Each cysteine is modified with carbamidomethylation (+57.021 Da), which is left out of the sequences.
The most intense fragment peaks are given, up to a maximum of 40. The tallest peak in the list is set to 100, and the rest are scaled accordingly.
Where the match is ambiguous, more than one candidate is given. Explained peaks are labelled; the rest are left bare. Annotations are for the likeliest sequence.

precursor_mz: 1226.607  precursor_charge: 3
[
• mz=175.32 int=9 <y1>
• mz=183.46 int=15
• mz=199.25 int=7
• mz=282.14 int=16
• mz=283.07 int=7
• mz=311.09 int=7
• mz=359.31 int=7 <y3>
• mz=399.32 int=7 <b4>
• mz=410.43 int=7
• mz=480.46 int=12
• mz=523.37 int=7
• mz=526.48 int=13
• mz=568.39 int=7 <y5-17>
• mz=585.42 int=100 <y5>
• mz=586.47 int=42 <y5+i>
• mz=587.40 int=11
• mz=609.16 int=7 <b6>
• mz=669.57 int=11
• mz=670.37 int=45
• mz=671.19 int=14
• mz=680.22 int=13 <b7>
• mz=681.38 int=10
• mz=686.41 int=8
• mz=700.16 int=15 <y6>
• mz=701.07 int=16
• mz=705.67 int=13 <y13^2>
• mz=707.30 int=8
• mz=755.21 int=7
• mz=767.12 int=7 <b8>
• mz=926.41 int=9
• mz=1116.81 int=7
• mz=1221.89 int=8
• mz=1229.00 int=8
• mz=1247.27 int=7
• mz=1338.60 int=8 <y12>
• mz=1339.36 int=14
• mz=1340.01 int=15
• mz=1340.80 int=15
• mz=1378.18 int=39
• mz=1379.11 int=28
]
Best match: AEPTPLASSAPPAGSLYSSPVNSSAPLAEDIDPELAR
Est. probability: 0.90
Theoretical neutral mass: 3676.8108 Da
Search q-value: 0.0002
Species: Mus musculus
Observed mass: 3676.799 Da

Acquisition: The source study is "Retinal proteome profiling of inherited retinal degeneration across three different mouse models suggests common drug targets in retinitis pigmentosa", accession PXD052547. The sample was taken from Mus musculus. Sample conditions: material: retina; genotype: RhoP23H/WT heterozygous; health: retinitis pigmentosa model (autosomal dominant). Cleaved with trypsin. Tandem mass spectra were obtained on Orbitrap Fusion Lumos by means of HCD fragmentation. Fragment m/z values are accurate only to about 0.5.